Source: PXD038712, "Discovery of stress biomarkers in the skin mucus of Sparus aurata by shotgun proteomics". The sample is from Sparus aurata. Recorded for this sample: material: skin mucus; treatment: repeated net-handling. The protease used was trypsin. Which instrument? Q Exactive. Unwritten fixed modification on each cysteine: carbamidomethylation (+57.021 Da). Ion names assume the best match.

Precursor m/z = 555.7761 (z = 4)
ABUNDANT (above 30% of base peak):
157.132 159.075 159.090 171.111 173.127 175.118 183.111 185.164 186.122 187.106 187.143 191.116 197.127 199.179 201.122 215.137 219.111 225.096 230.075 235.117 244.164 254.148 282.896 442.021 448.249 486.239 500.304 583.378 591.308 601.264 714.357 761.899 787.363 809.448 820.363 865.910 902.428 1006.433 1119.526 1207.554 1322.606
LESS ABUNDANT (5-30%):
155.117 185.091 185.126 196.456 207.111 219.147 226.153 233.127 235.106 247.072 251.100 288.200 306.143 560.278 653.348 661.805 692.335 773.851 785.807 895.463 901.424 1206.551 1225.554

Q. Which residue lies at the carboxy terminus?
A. Residue: arginine (R).

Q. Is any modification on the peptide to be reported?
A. Modifications to report: none.

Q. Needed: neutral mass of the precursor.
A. 2219.075 Da; that is (m/z − 1.00728) times 4.

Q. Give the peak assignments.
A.
b2: 201.122
a2: 173.127
y11: 1322.606
y1: 175.118
y5: 601.264
y7: 787.363
y15^2: 865.910
b2-18: 183.111
y4: 486.239
a3: 244.164
b17-18^2: 902.428
b3-18: 254.148
y11^2: 661.805
y16^2: 901.424
int(SAF): 306.143
y10: 1225.554
y13^2: 773.851

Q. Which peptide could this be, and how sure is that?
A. ISAFAALSHPYFQSVDSHSR
Confidence: 99%
Could also be: -
Probably mixed in: MDNVSLWMEHFEK, charge 3, m/z 555.92; its peaks: b2 247.072, y4 560.278, y6 820.363, y7 1006.433, y8 1119.526, y9 1206.551